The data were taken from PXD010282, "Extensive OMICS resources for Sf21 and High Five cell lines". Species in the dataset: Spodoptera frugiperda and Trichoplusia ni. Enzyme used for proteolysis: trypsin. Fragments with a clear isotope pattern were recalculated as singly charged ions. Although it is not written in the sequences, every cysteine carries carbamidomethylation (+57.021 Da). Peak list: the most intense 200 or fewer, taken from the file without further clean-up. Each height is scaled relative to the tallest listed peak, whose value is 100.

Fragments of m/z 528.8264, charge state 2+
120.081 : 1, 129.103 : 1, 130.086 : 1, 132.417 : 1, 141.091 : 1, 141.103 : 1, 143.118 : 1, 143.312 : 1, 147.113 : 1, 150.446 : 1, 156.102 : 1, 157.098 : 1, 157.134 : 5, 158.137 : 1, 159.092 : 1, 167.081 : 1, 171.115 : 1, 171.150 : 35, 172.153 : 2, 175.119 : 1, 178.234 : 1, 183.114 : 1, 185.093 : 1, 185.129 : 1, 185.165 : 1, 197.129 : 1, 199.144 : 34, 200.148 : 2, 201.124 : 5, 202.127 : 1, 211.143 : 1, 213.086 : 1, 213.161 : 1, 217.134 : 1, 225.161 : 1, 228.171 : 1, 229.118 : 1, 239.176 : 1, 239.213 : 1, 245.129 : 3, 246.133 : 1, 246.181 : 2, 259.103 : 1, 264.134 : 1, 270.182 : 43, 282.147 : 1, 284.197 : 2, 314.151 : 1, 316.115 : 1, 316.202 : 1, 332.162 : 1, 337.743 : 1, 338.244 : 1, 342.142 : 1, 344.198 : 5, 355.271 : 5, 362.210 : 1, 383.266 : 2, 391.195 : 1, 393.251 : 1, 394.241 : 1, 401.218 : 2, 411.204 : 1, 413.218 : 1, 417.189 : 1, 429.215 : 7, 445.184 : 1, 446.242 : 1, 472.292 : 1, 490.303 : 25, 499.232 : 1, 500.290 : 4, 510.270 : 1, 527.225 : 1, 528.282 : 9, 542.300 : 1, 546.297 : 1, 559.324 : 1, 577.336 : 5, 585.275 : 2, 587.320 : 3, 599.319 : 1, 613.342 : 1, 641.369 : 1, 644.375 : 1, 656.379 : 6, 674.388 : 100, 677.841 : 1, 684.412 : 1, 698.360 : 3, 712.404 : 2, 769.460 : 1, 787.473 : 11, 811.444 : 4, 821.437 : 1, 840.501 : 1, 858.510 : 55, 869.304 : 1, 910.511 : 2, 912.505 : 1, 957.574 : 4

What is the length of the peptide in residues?
It contains 10 residues.

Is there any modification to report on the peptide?
No modifications to list.

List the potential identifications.
VVAIPSPFVK (0.99)

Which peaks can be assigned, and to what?
mz,ion
120.081,imm(F)
129.103,y1-H2O
130.086,y1-NH3
147.113,y1
157.098,int PS-CO
157.134,int AI-CO
158.137,int AI-CO isotope
167.081,int PS-H2O
171.150,a2
172.153,a2 isotope
185.093,int PS
185.129,int AI
199.144,b2
200.148,b2 isotope
211.143,int IP
217.134,int PF-CO
228.171,y2-H2O
245.129,int PF
246.133,int PF isotope
246.181,y2
264.134,int PSP-H2O
270.182,b3
282.147,int PSP
284.197,int VAI
314.151,int SPF-H2O
332.162,int SPF
344.198,int PFV
355.271,a4
383.266,b4
393.251,y3
394.241,y7²⁺
429.215,int PSPF
472.292,y4-H2O
490.303,y4
528.282,int PSPFV
559.324,y5-H2O
577.336,y5
656.379,y6-H2O
674.388,y6
769.460,y7-H2O
787.473,y7
840.501,y8-H2O
858.510,y8
957.574,y9

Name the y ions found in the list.
y1, y2, y3, y4, y5, y6, y7, y8 and y9.

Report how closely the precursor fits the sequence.
theoretical_mz=528.8262; error=+0.3 ppm.

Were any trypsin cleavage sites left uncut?
None were missed.